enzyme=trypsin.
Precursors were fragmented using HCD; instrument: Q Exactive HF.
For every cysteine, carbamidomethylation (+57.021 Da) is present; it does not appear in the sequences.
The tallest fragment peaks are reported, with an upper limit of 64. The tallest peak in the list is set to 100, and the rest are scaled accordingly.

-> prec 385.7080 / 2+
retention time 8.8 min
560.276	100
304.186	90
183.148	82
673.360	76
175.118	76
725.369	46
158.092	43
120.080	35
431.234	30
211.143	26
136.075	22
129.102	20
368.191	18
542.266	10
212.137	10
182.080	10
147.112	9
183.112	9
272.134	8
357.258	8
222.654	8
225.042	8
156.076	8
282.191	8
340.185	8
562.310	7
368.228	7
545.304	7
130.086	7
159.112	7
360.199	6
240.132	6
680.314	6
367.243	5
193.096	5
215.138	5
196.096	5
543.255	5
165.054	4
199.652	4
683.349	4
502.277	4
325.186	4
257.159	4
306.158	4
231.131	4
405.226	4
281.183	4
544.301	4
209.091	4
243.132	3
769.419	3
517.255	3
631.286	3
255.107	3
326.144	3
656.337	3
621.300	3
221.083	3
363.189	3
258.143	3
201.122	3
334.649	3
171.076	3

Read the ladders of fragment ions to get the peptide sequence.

At charge 2+, a precursor m/z of 385.7080 gives a neutral mass of 769.401 Da.

The y-ion series, read from the C-terminus, with a start of 19.018 (water plus a proton):
y1 175.118: +156.100 = R
y3 360.199: +185.081 = a gap that could be A + N, or G + Q
y4 431.234: +71.035 = A
y5 560.276: +129.042 = E
y6 673.360: +113.084 = L/I
Step from the last y ion to MH+: 97.05 = P

b series | from N-terminus | start H+ (1.007):
b2 211.143: +210.136 = a gap that could be L/I + P
b3 340.185: +129.042 = E

What the steps support is PLEA[gap 185.081]R; they leave the rest open. L = Leu or Ile.

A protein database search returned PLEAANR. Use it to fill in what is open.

AN weighs 185.080, for the gap of 185.081.
Calculated mass 769.408 Da; observed 769.401 Da.

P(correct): 0.99
Annotated peaks: 158.092 [y1-NH3] | 175.118 [y1] | 183.148 [a2] | 211.143 [b2] | 215.138 [internal LE-CO] | 243.132 [internal LE] | 272.134 [y2-NH3] | 340.185 [b3] | 360.199 [y3] | 431.234 [y4] | 542.266 [y5-H2O] | 543.255 [y5-NH3] | 560.276 [y5] | 656.337 [y6-NH3] | 673.360 [y6]